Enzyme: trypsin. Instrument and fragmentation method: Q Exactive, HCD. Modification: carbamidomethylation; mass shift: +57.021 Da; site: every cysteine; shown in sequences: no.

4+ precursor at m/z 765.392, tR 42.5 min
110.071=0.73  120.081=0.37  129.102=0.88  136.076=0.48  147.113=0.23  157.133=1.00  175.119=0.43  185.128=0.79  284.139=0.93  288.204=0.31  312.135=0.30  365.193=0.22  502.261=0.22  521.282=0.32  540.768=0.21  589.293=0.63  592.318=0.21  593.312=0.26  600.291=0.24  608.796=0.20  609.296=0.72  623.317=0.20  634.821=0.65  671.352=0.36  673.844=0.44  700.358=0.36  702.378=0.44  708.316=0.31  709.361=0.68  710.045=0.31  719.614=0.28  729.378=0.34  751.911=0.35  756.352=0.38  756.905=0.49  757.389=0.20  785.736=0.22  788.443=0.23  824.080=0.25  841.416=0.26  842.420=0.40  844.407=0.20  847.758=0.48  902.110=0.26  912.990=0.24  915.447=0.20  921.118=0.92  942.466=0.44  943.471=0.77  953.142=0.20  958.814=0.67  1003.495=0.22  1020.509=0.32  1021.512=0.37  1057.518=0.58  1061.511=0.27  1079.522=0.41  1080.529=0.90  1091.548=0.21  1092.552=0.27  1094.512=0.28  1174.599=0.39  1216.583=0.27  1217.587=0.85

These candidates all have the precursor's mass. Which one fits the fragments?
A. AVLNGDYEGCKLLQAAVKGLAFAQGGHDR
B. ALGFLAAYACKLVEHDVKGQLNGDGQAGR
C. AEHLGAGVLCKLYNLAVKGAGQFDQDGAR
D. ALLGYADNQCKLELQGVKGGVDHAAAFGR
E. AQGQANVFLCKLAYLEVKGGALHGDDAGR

Pick D, ALLGYADNQCKLELQGVKGGVDHAAAFGR. Matched b and y ions per candidate: 1 for A, 3 for B, 1 for C, 18 for D and 2 for E.

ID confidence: almost certain, 99%
Fragment matches: 175.119: y1, 521.282: y5, 592.318: y6, 729.378: y7, 365.193: y7(2+), 844.407: y8, 943.471: y9, 1057.518: y11, 593.312: y12(2+), 671.352: y14(2+), 912.990: y18(2+), 785.736: y22(3+), 824.080: y23(3+), 847.758: y24(3+), 902.110: y25(3+), 921.118: y26(3+), 958.814: y27(3+), 185.128: b2, 1216.583: b11-H2O, 608.796: b11-H2O(2+), 1021.512: b19-NH3(2+), 157.133: a2, 110.071: imm(H), 120.081: imm(F), 136.076: imm(Y)